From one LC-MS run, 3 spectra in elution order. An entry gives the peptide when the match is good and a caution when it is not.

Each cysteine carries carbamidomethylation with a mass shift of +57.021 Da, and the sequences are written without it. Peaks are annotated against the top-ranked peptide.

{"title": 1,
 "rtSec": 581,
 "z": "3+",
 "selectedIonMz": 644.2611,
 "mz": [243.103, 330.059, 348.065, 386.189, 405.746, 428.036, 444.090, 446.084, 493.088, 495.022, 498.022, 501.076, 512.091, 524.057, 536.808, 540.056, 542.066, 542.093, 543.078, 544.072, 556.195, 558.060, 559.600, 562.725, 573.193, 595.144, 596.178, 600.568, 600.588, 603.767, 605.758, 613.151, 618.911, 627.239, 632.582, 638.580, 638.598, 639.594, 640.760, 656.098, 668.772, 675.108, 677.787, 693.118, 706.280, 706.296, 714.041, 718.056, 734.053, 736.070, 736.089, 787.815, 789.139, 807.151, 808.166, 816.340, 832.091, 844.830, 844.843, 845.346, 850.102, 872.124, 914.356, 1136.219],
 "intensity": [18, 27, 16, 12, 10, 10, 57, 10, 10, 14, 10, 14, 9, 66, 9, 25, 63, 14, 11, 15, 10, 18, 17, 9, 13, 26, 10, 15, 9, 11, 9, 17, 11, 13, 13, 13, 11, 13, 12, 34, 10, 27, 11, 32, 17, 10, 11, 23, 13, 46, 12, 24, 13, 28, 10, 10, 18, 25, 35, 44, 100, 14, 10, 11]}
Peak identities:
605.758 y11++
706.280 y14++
787.815 y15++
816.340 y16++
844.830 y17++
845.346 y7-NH3+
640.760 y12-NH3++
668.772 y13-H2O++
638.580 p-NH3+++
Putative IDs:
* NQGGYGGSSSSSSY[+79.9663]GSGRR [uncertain, 60%]
* NQGGY[+79.9663]GGSSSSSSYGSGRR [outside chance, 5%]
Observed mass: 1929.761 Da

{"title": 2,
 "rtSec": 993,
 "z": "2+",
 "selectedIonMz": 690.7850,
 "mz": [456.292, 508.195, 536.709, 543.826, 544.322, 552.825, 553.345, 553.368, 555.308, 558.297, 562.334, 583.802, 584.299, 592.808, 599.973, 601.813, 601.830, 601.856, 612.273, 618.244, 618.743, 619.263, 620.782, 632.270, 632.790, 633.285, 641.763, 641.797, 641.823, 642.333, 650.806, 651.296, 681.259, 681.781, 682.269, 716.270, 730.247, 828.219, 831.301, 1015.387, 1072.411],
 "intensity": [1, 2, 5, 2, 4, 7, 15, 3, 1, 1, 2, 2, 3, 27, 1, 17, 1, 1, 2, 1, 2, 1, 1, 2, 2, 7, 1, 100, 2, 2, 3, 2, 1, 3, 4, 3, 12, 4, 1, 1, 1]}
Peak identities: nothing assigned
Putative IDs: no confident match
Observed mass: 1379.555 Da

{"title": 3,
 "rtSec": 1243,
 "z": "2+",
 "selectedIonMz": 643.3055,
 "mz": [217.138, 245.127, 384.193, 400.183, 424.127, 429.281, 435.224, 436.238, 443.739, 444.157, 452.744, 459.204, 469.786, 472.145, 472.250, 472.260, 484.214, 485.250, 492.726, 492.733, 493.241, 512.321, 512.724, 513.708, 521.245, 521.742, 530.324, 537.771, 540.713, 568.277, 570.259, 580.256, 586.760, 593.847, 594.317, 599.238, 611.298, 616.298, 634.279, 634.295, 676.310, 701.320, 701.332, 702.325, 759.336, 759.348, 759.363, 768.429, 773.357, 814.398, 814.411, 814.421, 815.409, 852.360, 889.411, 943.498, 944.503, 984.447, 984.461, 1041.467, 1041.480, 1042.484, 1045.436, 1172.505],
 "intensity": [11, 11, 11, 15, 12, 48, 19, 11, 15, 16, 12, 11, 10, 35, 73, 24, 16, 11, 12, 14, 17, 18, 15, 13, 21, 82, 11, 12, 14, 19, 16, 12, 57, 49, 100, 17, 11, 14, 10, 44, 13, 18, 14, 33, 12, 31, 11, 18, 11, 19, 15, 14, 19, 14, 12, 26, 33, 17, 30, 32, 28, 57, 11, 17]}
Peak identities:
429.281 y4+
773.357 y6+
984.461 y8+
492.733 y8++
1041.480 y9+
521.245 y9++
1172.505 y10+
586.760 y10++
245.127 b2+
676.310 b6+
570.259 b10++
512.321 y5-H3PO4+
443.739 y8-H3PO4++
484.214 y8-NH3++
943.498 y9-H3PO4+
472.250 y9-H3PO4++
512.724 y9-NH3++
537.771 y10-H3PO4++
759.348 b7-H3PO4+
217.138 a2+
594.317 p-H3PO4++
634.295 p-H2O++
Putative IDs:
* IMGPNYT[+79.9663]PGKK [secure, 99%]
Share of listed intensity explained: 43%
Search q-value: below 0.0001
Observed mass: 1284.596 Da

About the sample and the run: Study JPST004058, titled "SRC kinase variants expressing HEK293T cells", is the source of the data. Taxonomy: Homo sapiens. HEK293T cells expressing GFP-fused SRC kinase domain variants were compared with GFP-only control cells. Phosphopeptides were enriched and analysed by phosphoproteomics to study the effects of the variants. Conditions of this sample: strain: HEK293T; material: cell lysate; extract: TiO2 phosphopeptide enrichment. The protease used was trypsin.